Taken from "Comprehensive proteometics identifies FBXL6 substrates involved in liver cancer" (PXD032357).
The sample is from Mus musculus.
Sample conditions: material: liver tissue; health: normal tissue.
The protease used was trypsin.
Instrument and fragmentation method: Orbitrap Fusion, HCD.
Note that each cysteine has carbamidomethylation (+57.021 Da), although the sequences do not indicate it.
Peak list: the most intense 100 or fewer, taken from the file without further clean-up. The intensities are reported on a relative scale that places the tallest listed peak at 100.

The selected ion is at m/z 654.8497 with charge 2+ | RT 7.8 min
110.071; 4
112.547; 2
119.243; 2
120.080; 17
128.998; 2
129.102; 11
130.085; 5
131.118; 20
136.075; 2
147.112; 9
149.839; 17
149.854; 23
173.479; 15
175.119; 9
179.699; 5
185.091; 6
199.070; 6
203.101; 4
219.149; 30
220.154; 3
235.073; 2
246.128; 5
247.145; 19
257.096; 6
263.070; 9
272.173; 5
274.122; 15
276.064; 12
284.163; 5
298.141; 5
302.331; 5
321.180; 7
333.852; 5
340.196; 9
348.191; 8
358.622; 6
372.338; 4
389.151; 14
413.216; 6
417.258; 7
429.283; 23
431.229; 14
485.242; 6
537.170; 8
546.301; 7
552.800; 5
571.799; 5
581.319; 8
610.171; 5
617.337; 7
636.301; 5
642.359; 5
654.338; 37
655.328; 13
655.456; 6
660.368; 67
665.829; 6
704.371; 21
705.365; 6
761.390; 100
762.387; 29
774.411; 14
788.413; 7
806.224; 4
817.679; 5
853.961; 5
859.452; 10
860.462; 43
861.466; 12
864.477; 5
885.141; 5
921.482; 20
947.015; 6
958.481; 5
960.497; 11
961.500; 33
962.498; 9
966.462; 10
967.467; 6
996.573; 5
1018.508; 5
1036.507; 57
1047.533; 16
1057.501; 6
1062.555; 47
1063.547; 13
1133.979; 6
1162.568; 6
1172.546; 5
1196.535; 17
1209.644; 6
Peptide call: VFTTVGSAEK(gg)R
Certainty: 99%
Formula: C56H93N17O19
Theoretical neutral mass: 1307.6834 Da
Error: +1.1 ppm
Share of listed intensity explained: 37%
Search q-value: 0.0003
Source protein: Fatty acid synthase (Fasn, P19096)
Protein positions: 1688-1698
Residues the ladder does not order: V1-F2
Marked peaks: y1 (175.119); y2 (417.258); y3 (546.301); y4 (617.337); y5 (704.371); y6 (761.390); y7 (860.462); y8 (961.500); y9 (1062.555); b2 (247.145); b3 (348.191); b4-H2O (431.229); a2 (219.149); imm. F (120.080); a2 isotope (220.154); y6 isotope (762.387); y7 isotope (861.466); y8 isotope (962.498)